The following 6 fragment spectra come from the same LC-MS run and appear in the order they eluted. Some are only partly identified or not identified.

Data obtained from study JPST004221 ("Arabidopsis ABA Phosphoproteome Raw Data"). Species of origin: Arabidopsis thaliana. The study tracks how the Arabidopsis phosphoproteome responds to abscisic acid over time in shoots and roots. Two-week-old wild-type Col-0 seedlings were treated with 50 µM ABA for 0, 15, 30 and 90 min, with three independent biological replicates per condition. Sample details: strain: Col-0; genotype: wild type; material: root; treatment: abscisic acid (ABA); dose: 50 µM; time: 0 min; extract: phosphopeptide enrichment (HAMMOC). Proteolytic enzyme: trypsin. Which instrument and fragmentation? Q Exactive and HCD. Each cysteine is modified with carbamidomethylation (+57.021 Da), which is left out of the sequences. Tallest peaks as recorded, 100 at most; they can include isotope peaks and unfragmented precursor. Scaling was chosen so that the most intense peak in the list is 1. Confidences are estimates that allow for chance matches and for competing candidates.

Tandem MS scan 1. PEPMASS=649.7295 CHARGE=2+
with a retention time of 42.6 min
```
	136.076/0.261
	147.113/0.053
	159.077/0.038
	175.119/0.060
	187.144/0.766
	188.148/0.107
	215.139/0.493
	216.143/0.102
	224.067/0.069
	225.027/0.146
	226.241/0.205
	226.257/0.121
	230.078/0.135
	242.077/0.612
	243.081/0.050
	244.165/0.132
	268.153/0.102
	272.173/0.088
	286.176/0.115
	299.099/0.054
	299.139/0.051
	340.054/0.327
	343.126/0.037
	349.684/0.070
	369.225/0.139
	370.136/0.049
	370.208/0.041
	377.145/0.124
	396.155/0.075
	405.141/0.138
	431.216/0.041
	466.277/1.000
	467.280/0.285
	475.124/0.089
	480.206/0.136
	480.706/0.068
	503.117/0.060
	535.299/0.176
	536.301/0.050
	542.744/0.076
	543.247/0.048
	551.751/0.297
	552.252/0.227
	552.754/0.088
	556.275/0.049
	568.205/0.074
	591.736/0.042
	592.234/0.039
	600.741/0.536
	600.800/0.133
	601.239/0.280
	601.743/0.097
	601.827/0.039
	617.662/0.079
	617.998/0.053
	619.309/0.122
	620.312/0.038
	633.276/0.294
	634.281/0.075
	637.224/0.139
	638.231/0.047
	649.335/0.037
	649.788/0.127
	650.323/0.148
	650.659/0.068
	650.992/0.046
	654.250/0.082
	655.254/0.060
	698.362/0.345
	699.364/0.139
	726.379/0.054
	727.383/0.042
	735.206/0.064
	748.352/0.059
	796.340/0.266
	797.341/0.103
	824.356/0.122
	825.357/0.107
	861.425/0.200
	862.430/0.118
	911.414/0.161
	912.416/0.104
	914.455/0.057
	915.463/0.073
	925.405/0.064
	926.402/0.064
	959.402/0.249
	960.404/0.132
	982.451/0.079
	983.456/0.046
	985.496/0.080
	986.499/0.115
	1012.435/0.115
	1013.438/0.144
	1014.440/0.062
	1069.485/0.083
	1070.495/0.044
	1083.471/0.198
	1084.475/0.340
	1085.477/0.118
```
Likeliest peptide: S[Phospho]GDYYS[Phospho]PPPR
How sure: 0.99
Not ruled out: none
Backbone bonds with an ion: 8 of 9
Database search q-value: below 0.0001
Fragment annotation: 136.076 [Imm-Y] | 175.119 [y1] | 225.027 [b2] | 242.077 [b3-H3PO4] | 243.081 [b3-H3PO4+i] | 268.153 [y5-H3PO4²⁺] | 272.173 [y2] | 340.054 [b3] | 349.684 [y6-H3PO4²⁺] | 369.225 [y3] | 405.141 [b4-H3PO4] | 431.216 [y7-H3PO4²⁺] | 466.277 [y4] | 467.280 [y4+i] | 475.124 [a4] | 480.206 [y7²⁺] | 480.706 [y7²⁺+i] | 503.117 [b4] | 535.299 [y5-H3PO4] | 536.301 [y5-H3PO4+i] | 568.205 [b5-H3PO4] | 600.741 [prec-H3PO4²⁺] | 601.239 [prec-H3PO4²⁺+i] | 601.743 [prec-H3PO4²⁺+2i] | 633.276 [y5] | 634.281 [y5+i] | 698.362 [y6-H3PO4] | 699.364 [y6-H3PO4+i] | 735.206 [b6-H3PO4] | 796.340 [y6] | 797.341 [y6+i] | 861.425 [y7-H3PO4] | 862.430 [y7-H3PO4+i] | 959.402 [y7] | 960.404 [y7+i]

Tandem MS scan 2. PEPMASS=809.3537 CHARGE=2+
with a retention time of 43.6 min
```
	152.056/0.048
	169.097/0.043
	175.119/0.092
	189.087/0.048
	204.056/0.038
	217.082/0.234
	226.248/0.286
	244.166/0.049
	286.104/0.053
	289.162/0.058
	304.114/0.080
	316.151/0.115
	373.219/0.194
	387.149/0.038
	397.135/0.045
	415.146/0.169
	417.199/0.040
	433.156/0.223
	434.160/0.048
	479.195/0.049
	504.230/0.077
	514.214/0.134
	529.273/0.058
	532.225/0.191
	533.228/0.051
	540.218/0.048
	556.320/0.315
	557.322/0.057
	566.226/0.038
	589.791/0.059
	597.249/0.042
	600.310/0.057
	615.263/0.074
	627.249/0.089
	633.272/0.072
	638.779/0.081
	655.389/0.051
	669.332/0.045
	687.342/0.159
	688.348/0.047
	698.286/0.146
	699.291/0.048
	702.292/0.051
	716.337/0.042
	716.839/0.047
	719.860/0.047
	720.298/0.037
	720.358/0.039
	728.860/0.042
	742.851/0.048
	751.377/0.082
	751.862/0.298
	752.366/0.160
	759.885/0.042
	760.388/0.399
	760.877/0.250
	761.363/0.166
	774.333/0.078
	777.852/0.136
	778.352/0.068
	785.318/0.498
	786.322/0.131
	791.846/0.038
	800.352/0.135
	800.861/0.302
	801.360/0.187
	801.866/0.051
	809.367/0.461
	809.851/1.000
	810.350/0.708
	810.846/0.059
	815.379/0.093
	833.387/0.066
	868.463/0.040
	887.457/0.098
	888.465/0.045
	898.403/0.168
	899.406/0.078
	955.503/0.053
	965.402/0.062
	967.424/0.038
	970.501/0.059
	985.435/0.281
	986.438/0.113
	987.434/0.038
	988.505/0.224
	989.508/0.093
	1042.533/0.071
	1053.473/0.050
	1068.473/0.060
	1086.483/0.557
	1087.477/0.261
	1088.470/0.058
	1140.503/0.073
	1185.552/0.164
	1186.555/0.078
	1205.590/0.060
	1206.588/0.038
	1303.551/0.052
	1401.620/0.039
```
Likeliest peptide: TDSEVTSLSASS[Phospho]PTR
How sure: 0.95
Not ruled out: none
Backbone bonds with an ion: 12 of 14
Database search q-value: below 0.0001
Fragment annotation: 175.119 [y1] | 189.087 [a2] | 217.082 [b2] | 286.104 [b3-H2O] | 304.114 [b3] | 316.151 [int(SEV)] | 373.219 [y3] | 415.146 [b4-H2O] | 417.199 [int(SEVT)] | 433.156 [b4] | 434.160 [b4+i] | 504.230 [a5] | 514.214 [b5-H2O] | 529.273 [y5-H3PO4] | 532.225 [b5] | 533.228 [b5+i] | 540.218 [y4] | 600.310 [y6-H3PO4] | 615.263 [b6-H2O] | 627.249 [y5] | 633.272 [b6] | 687.342 [y7-H3PO4] | 688.348 [y7-H3PO4+i] | 698.286 [y6] | 699.291 [y6+i] | 702.292 [b7-H2O] | 720.298 [b7] | 785.318 [y7] | 786.322 [y7+i] | 800.352 [prec-H2O²⁺] | 815.379 [b8-H2O] | 833.387 [b8] | 887.457 [y9-H3PO4] | 888.465 [y9-H3PO4+i] | 898.403 [y8] | 899.406 [y8+i] | 967.424 [y9-H2O] | 985.435 [y9] | 986.438 [y9+i] | 987.434 [y9+2i] | 988.505 [y10-H3PO4] | 989.508 [y10-H3PO4+i] | 1068.473 [y10-H2O] | 1086.483 [y10] | 1087.477 [y10+i] | 1185.552 [y11] | 1186.555 [y11+i] | 1401.620 [y13]

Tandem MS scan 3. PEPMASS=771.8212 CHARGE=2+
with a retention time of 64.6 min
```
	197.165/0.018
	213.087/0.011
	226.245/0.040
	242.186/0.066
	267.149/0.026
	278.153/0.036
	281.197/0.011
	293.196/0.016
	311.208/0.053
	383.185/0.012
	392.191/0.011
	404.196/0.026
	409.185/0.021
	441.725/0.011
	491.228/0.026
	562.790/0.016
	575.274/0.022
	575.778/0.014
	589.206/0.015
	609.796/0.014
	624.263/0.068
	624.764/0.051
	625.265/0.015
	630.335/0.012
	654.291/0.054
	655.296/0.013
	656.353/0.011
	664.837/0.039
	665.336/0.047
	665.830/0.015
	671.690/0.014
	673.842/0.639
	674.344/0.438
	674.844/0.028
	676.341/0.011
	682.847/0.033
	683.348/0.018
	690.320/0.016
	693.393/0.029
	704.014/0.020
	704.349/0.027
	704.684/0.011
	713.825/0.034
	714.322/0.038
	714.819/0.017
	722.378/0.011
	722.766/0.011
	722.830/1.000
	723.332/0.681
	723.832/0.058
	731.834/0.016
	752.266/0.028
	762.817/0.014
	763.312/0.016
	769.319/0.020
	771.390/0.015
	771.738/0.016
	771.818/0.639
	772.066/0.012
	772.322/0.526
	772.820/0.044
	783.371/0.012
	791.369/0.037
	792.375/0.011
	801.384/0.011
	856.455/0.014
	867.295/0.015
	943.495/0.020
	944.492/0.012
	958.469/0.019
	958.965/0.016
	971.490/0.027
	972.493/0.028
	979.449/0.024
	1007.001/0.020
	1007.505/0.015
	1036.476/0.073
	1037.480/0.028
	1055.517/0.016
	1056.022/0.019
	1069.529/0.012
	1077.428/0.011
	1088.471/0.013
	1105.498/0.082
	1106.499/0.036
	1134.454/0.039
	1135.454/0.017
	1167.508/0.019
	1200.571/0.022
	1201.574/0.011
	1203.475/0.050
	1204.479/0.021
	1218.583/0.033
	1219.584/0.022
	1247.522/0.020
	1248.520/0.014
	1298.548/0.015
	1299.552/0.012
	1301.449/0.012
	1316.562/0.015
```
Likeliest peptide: KIS[Phospho]GPLDYSGS[Phospho]MK
How sure: 0.95
Not ruled out: none
Backbone bonds with an ion: 7 of 12
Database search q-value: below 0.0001
Source protein: (thale cress) hypothetical protein (AXX17_At1g73560, A0A178WI32)
Location: 161-173
Fragment annotation: 242.186 [b2] | 278.153 [y2] | 311.208 [b3-H3PO4] | 404.196 [y4-H3PO4] | 409.185 [b3] | 491.228 [y5-H3PO4] | 589.206 [y5] | 654.291 [y6-H3PO4] | 655.296 [y6-H3PO4+i] | 676.341 [b6] | 693.393 [b7-H3PO4] | 722.830 [prec-H3PO4²⁺] | 723.332 [prec-H3PO4²⁺+i] | 723.832 [prec-H3PO4²⁺+2i] | 752.266 [y6] | 762.817 [prec-H2O²⁺] | 763.312 [prec-NH3²⁺] | 769.319 [y7-H3PO4] | 771.818 [prec²⁺] | 772.322 [prec²⁺+i] | 772.820 [prec²⁺+2i] | 791.369 [b7] | 792.375 [b7+i] | 856.455 [b8-H3PO4] | 867.295 [y7] | 943.495 [b9-H3PO4] | 944.492 [b9-H3PO4+i] | 979.449 [y9-H3PO4] | 1036.476 [y10-H3PO4] | 1037.480 [y10-H3PO4+i] | 1077.428 [y9] | 1134.454 [y10] | 1135.454 [y10+i] | 1167.508 [b11-H3PO4] | 1203.475 [y11-H3PO4] | 1204.479 [y11-H3PO4+i] | 1298.548 [b12-H3PO4] | 1299.552 [b12-H3PO4+i] | 1301.449 [y11] | 1316.562 [y12-H3PO4]

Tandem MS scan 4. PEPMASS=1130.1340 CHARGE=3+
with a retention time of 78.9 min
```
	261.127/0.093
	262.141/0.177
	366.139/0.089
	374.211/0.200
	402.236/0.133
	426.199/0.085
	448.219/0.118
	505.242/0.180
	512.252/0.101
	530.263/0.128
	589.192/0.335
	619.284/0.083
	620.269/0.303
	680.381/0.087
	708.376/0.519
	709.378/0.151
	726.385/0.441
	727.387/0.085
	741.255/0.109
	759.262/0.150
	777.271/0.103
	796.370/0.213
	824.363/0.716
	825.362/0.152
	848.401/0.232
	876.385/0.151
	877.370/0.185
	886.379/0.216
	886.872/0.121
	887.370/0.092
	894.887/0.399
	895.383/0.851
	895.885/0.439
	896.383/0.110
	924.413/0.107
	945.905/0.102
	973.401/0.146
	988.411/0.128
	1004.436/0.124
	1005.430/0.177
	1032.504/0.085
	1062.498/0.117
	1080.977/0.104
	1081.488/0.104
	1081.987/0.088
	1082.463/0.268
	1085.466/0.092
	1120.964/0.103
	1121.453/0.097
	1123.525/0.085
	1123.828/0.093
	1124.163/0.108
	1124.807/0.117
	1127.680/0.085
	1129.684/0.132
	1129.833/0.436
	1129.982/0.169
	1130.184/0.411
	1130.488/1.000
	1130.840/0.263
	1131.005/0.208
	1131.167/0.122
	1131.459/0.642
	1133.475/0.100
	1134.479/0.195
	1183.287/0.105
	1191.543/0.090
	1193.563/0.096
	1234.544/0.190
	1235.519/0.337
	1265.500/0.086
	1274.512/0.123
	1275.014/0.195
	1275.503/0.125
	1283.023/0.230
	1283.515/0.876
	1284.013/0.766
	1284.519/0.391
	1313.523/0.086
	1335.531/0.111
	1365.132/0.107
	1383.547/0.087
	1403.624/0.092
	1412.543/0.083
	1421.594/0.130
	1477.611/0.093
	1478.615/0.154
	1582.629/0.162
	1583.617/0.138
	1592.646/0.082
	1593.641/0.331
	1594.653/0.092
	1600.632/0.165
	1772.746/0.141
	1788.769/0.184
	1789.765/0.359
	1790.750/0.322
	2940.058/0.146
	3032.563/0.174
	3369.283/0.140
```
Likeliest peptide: LLM[Oxidation]SS[Phospho]PVPDNM[Oxidation]DSTPVDNETEQEQNGWDK
How sure: 0.75
Not ruled out: LLM[Oxidation]S[Phospho]SPVPDNM[Oxidation]DSTPVDNETEQEQNGWDK - 0.25
Fragment annotation, assuming the first: 262.141 [y2] | 374.211 [b3] | 426.199 [int(VPDN)] | 448.219 [y3] | 505.242 [y4] | 530.263 [b5-H3PO4] | 589.192 [int(PDNM[Oxidation]D)] | 619.284 [y5] | 726.385 [b7-H3PO4] | 727.387 [b7-H3PO4+i] | 796.370 [a7] | 824.363 [b7] | 825.362 [b7+i] | 876.385 [y7] | 886.379 [y15-NH3²⁺] | 894.887 [y15²⁺] | 895.383 [y15²⁺+i] | 895.885 [y15²⁺+2i] | 896.383 [y15²⁺+3i] | 1004.436 [y8] | 1133.475 [y9] | 1234.544 [y10] | 1274.512 [y22-NH3²⁺] | 1275.014 [y22-NH3²⁺+i] | 1283.023 [y22²⁺] | 1412.543 [b12] | 1477.611 [y12] | 1478.615 [y12+i] | 1582.629 [b14-H2O] | 1592.646 [y13] | 1600.632 [b14] | 1788.769 [y15] | 1789.765 [y15+i]

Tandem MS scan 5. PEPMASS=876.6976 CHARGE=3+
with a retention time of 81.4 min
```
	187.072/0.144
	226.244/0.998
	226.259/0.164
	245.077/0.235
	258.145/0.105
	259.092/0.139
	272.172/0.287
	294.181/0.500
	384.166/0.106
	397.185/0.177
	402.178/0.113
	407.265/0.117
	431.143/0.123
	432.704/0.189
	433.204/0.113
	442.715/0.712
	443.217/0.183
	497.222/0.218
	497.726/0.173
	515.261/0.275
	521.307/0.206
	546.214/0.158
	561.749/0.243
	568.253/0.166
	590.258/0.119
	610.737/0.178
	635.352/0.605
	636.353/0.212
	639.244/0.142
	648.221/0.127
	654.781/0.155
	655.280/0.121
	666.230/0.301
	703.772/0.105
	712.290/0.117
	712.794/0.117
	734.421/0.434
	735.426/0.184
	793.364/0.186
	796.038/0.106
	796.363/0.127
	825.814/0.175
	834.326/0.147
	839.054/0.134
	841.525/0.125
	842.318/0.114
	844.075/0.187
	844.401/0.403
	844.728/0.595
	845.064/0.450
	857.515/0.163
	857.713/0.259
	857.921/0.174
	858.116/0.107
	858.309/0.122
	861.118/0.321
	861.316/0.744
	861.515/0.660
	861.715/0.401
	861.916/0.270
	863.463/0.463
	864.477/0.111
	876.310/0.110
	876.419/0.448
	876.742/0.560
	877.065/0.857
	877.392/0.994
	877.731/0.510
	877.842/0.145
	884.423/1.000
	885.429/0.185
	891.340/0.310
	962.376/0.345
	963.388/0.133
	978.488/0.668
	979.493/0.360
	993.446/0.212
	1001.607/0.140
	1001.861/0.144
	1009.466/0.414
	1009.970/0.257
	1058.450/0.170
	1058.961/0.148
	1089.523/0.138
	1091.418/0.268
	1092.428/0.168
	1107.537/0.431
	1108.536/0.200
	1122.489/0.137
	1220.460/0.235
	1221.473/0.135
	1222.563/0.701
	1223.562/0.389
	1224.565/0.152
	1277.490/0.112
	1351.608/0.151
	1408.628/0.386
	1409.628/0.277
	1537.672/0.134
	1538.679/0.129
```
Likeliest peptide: S[Phospho]PTHYPQAEEGEDEDEVNNLFK
How sure: 0.85
Not ruled out: SPT[Phospho]HYPQAEEGEDEDEVNNLFK - 0.10
Backbone bonds with an ion: 15 of 21
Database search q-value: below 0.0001
Fragment annotation, assuming the first: 187.072 [int(EG)] | 245.077 [int(ED)] | 259.092 [int(EE)] | 294.181 [y2] | 384.166 [int(THY-H2O)] | 397.185 [b7-H3PO4²⁺] | 402.178 [int(THY)] | 407.265 [y3] | 431.143 [int(EGED)] | 432.704 [b8-H3PO4²⁺] | 433.204 [b8-H3PO4²⁺+i] | 497.222 [b9-H3PO4²⁺] | 497.726 [b9-H3PO4²⁺+i] | 521.307 [y4] | 546.214 [b9²⁺] | 561.749 [b10-H3PO4²⁺] | 568.253 [b5-H3PO4] | 590.258 [b11-H3PO4²⁺] | 610.737 [b10²⁺] | 635.352 [y5] | 636.353 [y5+i] | 639.244 [b11²⁺] | 648.221 [b5-H2O] | 654.781 [b12-H3PO4²⁺] | 655.280 [b12-H3PO4²⁺+i] | 666.230 [b5] | 703.772 [b12²⁺] | 712.290 [b13-H3PO4²⁺] | 712.794 [b13-H3PO4²⁺+i] | 734.421 [y6] | 735.426 [y6+i] | 793.364 [b7-H3PO4] | 825.814 [b14²⁺] | 834.326 [b15-H3PO4²⁺] | 863.463 [y7] | 891.340 [b7] | 962.376 [b8] | 978.488 [y8] | 979.493 [y8+i] | 993.446 [b9-H3PO4] | 1089.523 [y9-H2O] | 1091.418 [b9] | 1092.428 [b9+i] | 1107.537 [y9] | 1108.536 [y9+i] | 1122.489 [b10-H3PO4] | 1220.460 [b10] | 1221.473 [b10+i] | 1222.563 [y10] | 1223.562 [y10+i] | 1224.565 [y10+2i] | 1277.490 [b11] | 1351.608 [y11] | 1408.628 [y12] | 1409.628 [y12+i] | 1537.672 [y13] | 1538.679 [y13+i]

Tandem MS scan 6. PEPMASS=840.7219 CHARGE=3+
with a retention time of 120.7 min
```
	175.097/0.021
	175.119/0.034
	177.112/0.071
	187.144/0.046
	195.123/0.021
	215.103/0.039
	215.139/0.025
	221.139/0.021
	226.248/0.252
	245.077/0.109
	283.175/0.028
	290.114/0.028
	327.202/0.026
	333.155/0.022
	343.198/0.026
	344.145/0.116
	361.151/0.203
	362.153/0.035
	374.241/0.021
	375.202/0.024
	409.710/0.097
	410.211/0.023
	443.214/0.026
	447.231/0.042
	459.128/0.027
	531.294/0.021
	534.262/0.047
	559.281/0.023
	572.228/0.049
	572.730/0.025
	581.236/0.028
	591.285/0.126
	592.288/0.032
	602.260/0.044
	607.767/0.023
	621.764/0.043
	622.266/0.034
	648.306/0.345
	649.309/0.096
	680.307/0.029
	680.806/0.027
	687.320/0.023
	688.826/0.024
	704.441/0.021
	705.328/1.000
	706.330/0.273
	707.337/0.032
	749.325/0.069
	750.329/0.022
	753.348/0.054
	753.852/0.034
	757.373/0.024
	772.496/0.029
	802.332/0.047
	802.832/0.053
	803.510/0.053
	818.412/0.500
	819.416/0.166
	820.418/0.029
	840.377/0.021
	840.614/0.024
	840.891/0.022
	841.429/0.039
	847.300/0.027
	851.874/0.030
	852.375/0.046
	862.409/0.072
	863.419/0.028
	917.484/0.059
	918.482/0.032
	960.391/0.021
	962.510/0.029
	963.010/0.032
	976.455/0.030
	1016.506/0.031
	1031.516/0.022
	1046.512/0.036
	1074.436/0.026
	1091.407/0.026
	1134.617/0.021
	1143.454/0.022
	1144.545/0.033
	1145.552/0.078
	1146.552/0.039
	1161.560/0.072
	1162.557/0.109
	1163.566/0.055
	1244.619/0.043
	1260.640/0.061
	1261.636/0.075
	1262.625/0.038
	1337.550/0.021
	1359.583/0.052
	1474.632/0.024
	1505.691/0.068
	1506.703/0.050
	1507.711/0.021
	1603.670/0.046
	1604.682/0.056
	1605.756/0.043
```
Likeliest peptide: YGS[Phospho]APGSFLNSVVDEVIGGGSSNAR
How sure: 0.98
Not ruled out: none
Backbone bonds with an ion: 14 of 24
Fragment annotation: 175.119 [y1] | 215.103 [int(VD)] | 245.077 [int(DE)] | 290.114 [b3-H3PO4] | 327.202 [int(VIGG)] | 344.145 [int(VDE)] | 361.151 [b4-H3PO4] | 362.153 [b4-H3PO4+i] | 375.202 [int(FLN)] | 409.710 [y9²⁺] | 410.211 [y9²⁺+i] | 443.214 [int(VVDE)] | 447.231 [y4] | 459.128 [b4] | 534.262 [y5] | 591.285 [y6] | 592.288 [y6+i] | 602.260 [b7-H3PO4] | 648.306 [y7] | 649.309 [y7+i] | 687.320 [y8-H2O] | 705.328 [y8] | 706.330 [y8+i] | 707.337 [y8+2i] | 749.325 [b8-H3PO4] | 750.329 [b8-H3PO4+i] | 818.412 [y9] | 819.416 [y9+i] | 820.418 [y9+2i] | 847.300 [b8] | 862.409 [b9-H3PO4] | 863.419 [b9-H3PO4+i] | 917.484 [y10] | 918.482 [y10+i] | 960.391 [b9] | 976.455 [b10-H3PO4] | 1031.516 [y21²⁺] | 1074.436 [b10] | 1143.454 [b11-H2O] | 1161.560 [y12] | 1162.557 [b12-H3PO4] | 1163.566 [b12-H3PO4+i] | 1474.632 [b14] | 1505.691 [b15-H3PO4] | 1506.703 [b15-H3PO4+i] | 1507.711 [b15-H3PO4+2i] | 1603.670 [b15] | 1604.682 [b15+i]